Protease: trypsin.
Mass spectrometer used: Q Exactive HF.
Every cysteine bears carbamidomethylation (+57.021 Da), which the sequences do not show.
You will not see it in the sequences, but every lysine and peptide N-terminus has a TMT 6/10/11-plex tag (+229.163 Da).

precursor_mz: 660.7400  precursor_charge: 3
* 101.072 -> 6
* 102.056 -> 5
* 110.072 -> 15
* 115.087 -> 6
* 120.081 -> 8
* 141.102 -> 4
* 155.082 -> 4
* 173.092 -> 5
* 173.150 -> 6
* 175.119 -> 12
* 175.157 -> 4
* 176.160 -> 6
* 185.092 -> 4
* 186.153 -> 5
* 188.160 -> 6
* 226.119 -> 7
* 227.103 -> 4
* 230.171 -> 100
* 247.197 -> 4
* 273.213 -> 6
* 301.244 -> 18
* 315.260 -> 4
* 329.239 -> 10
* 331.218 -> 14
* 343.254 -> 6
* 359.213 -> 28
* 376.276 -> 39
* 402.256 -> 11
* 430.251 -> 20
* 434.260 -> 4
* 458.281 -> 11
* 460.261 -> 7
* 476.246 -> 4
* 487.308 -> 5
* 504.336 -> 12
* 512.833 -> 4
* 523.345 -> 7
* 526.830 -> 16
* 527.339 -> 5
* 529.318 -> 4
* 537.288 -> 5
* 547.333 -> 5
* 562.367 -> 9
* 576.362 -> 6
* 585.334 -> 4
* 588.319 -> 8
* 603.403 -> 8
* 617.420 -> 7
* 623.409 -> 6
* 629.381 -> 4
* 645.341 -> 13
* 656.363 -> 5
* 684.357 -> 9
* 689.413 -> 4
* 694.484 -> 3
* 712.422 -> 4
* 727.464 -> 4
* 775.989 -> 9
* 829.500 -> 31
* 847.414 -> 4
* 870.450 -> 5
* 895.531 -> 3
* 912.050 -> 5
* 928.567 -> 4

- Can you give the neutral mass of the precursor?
  Computed: 1979.198 Da. Method: (m/z − 1.00728) × 3.

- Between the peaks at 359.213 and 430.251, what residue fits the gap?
  A gap of 71.038 fits alanine (A), residue mass 71.037.

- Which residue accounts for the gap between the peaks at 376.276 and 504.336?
  The spacing of 128.060 matches glutamine (Q), whose residue mass is 128.059.

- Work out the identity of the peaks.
  y1 376.28
y2 504.34
y3 603.40
y5 829.50
y6 928.57
y9^2 727.46
y10^2 775.99
b1 359.21
b2 430.25
b6^2 526.83
b7^2 576.36
b9^2 689.41
y2-NH3 487.31
a1 331.22
a2 402.26
PPAK internal 623.41
imm. Q 101.07
imm. E 102.06
intact tag 230.17

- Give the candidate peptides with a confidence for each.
  EAPPAKVPEVQK
Confidence in the match: 90%

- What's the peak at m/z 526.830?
  m/z 526.830 is assigned as b6^2, that is, the first 6 residues (EAPPAK), charge 2+.

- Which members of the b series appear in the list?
  b1, b2, b6, b7 and b9.

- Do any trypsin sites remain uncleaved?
  1 left uncut: after K6.

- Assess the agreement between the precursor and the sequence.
  We calculate m/z 660.7414, so the error is -2.1 ppm.